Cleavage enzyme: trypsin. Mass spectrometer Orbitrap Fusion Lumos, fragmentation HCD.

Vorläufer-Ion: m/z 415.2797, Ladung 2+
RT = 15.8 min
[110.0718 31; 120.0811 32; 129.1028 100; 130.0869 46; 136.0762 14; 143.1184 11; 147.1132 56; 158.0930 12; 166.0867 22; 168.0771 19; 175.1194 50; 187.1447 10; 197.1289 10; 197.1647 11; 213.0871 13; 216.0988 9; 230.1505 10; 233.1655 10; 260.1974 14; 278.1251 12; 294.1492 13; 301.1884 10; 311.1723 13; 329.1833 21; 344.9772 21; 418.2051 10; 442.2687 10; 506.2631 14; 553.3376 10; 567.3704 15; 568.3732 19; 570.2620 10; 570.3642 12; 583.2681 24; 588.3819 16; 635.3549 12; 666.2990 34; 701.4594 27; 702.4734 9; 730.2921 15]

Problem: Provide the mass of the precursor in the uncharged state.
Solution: From (m/z − 1.00728) × 2 we get 828.545 Da.

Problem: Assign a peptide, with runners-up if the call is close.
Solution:
1. KLNTLIK 95%

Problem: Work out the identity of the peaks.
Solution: 129.1028 (y1-H2O), 130.0869 (y1-NH3), 147.1132 (y1), 260.1974 (y2), 311.1723 (LNT-H2O internal), 329.1833 (LNT internal), 442.2687 (LNTL internal), 553.3376 (b5-NH3), 570.3642 (b5), 588.3819 (y5), 701.4594 (y6)

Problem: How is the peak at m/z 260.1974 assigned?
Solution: The peak at m/z 260.1974 comes from y2, that is, the last 2 residues (IK), charge 1+.

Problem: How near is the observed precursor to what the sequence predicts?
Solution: The calculated m/z equals 415.2789; accordingly, the error equals +1.9 ppm.

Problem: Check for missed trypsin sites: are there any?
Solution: 1 left uncut: after K1.

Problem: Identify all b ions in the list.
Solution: b5.